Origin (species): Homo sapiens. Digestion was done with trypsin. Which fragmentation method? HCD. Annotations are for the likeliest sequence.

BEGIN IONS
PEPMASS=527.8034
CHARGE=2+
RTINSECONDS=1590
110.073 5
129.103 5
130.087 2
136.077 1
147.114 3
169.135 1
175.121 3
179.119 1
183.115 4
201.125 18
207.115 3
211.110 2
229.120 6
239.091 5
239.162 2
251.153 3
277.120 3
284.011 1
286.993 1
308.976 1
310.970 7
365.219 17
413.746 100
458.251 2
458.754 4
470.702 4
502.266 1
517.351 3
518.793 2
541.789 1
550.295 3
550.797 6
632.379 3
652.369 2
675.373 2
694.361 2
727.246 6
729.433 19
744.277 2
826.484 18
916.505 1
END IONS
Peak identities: y1 at 175.121 | a2 at 201.125 | b2-H2O at 211.110 | b2 at 229.120 | y6^2 at 365.219 | y7^2 at 413.746 | y4 at 517.351 | prec-H2O^2 at 518.793 | y5 at 632.379 | int(PPDLTK) at 652.369 | y6 at 729.433 | y7 at 826.484
Top hit: EVPPDLTKR (99%)
Calculated monoisotopic mass: 1053.5819 Da; Mass error: +9.8 ppm; Matched intensity: 70%; Bonds covered: 5 of 8; From protein: THO complex subunit 2 (THOC2, Q8NI27); Measured neutral mass: 1053.592 Da; Residues whose order the peaks leave open: E1-V2, L6-K8